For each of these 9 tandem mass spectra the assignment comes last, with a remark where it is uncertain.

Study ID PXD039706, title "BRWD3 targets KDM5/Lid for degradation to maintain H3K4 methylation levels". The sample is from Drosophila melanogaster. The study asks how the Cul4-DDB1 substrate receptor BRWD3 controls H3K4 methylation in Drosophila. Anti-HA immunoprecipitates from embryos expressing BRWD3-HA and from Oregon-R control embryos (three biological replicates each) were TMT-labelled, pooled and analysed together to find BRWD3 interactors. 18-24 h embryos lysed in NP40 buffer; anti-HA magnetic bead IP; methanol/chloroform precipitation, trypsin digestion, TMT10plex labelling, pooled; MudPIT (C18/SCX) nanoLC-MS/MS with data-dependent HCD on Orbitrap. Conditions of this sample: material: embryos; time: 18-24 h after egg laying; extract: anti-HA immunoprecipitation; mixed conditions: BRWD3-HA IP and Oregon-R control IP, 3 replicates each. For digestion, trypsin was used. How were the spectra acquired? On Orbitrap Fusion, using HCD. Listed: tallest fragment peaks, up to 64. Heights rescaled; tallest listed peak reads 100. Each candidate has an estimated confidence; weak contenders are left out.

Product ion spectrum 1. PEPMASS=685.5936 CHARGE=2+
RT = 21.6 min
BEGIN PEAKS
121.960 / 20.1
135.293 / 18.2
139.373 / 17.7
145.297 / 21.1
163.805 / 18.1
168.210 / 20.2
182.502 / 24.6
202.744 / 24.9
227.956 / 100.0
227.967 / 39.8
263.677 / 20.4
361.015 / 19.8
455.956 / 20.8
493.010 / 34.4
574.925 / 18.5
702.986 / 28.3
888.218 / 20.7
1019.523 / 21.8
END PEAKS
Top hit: no reliable match

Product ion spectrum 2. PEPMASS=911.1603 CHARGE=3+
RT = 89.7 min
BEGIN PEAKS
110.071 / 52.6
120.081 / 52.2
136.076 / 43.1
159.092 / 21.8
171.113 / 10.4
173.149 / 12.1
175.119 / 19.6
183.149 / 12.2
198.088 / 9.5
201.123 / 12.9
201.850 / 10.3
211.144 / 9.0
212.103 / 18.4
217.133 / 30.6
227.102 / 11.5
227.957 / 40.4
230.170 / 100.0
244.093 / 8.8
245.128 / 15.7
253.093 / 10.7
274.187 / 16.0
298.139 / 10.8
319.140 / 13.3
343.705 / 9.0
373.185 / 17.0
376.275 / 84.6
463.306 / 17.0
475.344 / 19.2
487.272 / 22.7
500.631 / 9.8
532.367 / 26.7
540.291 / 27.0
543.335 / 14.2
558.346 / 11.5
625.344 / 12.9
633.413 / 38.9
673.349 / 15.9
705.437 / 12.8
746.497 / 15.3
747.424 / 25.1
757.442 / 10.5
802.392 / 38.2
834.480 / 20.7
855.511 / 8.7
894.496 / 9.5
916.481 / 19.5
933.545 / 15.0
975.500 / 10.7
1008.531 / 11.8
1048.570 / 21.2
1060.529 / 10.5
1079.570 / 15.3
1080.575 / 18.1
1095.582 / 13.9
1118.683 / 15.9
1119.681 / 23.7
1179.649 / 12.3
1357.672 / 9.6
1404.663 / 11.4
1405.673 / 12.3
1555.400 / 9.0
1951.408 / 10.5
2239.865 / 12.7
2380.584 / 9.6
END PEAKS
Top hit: [TMT6plex]-AGEWELGSTNEPLPFQLTGVK[TMT6plex]
Chance of being right: 90%
Molecular formula: C119[13C]8H197N27[15N]2O37 | Theoretical neutral mass: 2730.4634 Da | From protein: Inactive serine protease scarface (scaf, Q7K5M0) | Position in protein: 479-499
Fragment matches: 120.08 (imm(F)); 159.09 (imm(W)); 230.17 (cleaved tag); 373.19 (internal PFQ); 376.28 (y1); 475.34 (y2); 487.27 (b3); 532.37 (y3); 633.41 (y4); 673.35 (b4); 746.50 (y5); 802.39 (b5); 1118.68 (y8)

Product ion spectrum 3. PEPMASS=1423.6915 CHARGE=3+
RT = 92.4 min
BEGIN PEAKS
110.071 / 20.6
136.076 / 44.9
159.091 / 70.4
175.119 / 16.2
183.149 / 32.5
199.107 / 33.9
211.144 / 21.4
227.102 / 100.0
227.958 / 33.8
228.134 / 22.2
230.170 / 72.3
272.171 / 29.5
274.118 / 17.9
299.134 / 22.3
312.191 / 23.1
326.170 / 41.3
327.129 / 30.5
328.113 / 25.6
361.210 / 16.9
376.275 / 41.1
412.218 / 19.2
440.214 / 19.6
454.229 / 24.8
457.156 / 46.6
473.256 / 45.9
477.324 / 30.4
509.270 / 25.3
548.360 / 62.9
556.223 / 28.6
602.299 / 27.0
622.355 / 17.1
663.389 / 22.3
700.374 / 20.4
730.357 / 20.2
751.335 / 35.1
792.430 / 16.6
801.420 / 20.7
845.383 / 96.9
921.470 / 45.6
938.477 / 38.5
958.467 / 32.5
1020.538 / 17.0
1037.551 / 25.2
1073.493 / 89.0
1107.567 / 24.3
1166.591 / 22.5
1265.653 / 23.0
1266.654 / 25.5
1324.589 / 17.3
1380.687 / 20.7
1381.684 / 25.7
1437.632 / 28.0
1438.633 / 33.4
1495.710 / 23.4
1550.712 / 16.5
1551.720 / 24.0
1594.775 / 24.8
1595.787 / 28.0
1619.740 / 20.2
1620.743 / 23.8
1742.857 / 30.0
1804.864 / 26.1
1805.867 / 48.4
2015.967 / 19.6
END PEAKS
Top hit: unknown

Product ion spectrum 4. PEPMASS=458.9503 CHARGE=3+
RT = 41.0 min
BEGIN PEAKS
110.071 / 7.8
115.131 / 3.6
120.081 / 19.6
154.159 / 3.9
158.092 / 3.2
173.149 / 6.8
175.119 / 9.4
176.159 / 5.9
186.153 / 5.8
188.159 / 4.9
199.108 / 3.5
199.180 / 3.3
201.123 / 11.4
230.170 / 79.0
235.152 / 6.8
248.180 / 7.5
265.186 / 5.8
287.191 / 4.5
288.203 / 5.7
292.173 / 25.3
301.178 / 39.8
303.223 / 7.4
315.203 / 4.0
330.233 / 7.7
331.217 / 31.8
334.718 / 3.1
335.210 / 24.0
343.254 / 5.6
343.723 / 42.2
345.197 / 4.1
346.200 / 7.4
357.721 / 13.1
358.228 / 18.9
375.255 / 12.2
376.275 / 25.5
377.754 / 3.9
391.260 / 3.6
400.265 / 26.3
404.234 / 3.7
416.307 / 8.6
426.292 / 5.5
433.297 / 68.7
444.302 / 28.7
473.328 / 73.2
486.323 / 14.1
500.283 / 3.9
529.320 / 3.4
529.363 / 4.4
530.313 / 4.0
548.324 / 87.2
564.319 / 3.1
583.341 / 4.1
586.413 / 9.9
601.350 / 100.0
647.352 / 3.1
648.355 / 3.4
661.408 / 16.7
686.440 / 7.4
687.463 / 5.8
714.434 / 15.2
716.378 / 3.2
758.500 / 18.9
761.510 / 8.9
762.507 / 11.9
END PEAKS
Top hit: unassigned

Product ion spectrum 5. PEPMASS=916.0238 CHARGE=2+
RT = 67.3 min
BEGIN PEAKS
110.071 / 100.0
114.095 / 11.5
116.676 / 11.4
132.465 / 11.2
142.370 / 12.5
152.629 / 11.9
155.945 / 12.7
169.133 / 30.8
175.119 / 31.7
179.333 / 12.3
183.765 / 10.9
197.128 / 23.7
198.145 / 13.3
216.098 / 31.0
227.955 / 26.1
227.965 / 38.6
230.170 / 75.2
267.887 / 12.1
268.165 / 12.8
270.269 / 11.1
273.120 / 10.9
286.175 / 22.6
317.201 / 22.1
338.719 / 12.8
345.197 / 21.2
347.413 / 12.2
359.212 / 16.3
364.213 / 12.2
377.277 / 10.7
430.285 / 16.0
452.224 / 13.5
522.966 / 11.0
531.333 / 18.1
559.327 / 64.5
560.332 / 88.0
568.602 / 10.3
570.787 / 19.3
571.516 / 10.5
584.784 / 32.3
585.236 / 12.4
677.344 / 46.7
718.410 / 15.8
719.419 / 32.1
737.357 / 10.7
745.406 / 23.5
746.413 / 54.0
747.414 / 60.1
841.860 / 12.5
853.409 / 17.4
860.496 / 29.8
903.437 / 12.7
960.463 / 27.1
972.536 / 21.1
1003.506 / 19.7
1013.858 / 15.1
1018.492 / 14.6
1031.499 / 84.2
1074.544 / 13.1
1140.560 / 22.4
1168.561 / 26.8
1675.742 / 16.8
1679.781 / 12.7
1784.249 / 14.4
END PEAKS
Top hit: not identified

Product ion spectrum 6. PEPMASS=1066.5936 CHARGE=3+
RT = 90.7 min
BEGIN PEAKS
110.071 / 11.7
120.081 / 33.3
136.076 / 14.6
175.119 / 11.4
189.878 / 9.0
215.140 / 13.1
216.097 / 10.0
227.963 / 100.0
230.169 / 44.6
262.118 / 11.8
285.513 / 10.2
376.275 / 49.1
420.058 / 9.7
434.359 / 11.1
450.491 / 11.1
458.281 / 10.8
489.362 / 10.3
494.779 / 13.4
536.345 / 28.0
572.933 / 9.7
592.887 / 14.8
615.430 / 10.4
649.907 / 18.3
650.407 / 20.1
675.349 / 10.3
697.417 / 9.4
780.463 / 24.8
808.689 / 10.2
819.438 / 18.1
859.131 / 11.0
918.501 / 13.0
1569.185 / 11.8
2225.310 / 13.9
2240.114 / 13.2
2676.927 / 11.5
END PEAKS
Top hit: [TMT6plex]-EK[TMT6plex]LELINFNVDTELYVAEQDK[TMT6plex]
Chance of being right: 90%
Molecular formula: C136[13C]12H236N29[15N]3O45 | Theoretical neutral mass: 3196.7476 Da
Fragment matches: 120.08 (imm(F)); 136.08 (imm(Y)); 230.17 (cleaved tag); 376.28 (y1); 536.35 (b5^2+); 592.89 (b6^2+); 649.91 (b7^2+); 650.41 (b7^2+ 13C); 780.46 (b9^2+); 819.44 (y5); 918.50 (y6)

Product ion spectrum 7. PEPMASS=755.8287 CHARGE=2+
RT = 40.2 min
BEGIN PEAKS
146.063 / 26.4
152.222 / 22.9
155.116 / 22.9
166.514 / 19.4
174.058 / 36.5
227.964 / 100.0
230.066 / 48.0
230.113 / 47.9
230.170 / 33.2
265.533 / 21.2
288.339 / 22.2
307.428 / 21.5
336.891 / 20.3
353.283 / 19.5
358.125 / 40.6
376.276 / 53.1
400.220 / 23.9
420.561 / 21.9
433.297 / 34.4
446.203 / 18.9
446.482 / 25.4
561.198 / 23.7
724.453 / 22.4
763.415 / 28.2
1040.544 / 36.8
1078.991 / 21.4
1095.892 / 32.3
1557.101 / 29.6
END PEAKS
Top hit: [Acetyl]-MDDNTENTDGK[TMT6plex]
Chance of being right: 70%
Fragment matches: 146.06 (a1); 174.06 (b1); 230.17 (cleaved tag); 376.28 (y1); 433.30 (y2); 763.42 (y5)

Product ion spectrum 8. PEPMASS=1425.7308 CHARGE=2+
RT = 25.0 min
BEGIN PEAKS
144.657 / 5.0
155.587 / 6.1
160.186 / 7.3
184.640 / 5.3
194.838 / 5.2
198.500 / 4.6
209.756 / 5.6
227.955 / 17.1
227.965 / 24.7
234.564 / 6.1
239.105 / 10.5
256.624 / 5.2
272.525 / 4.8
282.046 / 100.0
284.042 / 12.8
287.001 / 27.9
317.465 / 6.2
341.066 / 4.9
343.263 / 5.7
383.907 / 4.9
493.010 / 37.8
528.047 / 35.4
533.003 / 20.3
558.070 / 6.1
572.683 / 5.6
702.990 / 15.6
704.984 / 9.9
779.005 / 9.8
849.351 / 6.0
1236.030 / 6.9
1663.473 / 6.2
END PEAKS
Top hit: no reliable match

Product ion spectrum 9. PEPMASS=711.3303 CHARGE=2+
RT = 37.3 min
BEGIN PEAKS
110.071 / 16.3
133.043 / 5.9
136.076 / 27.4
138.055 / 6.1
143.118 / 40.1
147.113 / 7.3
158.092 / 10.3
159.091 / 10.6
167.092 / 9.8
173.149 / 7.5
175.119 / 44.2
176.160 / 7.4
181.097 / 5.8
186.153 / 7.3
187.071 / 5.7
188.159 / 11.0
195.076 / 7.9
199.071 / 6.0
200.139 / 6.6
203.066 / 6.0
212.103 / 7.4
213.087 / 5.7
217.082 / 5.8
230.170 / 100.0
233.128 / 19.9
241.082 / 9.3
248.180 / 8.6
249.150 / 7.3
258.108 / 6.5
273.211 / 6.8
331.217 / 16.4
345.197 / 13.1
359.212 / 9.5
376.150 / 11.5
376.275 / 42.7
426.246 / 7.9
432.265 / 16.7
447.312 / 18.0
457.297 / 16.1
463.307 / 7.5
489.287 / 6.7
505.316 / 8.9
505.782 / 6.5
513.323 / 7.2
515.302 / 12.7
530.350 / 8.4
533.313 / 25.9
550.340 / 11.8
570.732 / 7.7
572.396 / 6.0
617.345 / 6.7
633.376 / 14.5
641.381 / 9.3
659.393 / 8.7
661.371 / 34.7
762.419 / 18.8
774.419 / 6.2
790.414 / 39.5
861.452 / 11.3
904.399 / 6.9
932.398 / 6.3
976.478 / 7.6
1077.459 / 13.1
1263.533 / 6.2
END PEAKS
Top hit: [TMT6plex]-DSPNC[Carbamidomethyl]ELSDR
Chance of being right: 55%
Fragment matches: 133.04 (imm(C(cam))); 158.09 (y1-17); 175.12 (y1); 230.17 (cleaved tag); 345.20 (b1); 904.40 (a6); 932.40 (b6); 1077.46 (y9)